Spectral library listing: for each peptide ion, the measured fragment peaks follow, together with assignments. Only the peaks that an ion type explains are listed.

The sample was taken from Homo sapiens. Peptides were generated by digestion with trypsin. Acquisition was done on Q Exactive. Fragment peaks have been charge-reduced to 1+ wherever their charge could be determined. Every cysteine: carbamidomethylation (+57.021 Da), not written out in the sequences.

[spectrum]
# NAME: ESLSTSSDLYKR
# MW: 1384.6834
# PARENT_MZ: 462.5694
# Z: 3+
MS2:
102.06: 26 a1 / 112.09: 7 R-NH3 immonium / 136.08: 96 Y immonium
158.09: 9 y1-NH3 / 175.12: 78 y1 / 189.09: 36 a2
199.07: 19 b2-H2O / 217.08: 11 b2 / 303.21: 14 y2
347.70: 6 y5++ / 466.28: 27 y3 / 476.25: 7 y8-H2O++
579.36: 34 y4 / 694.39: 28 y5 / 781.42: 60 y6
868.45: 100 y7 / 969.50: 26 y8 / 1056.53: 33 y9
Confidence: 99%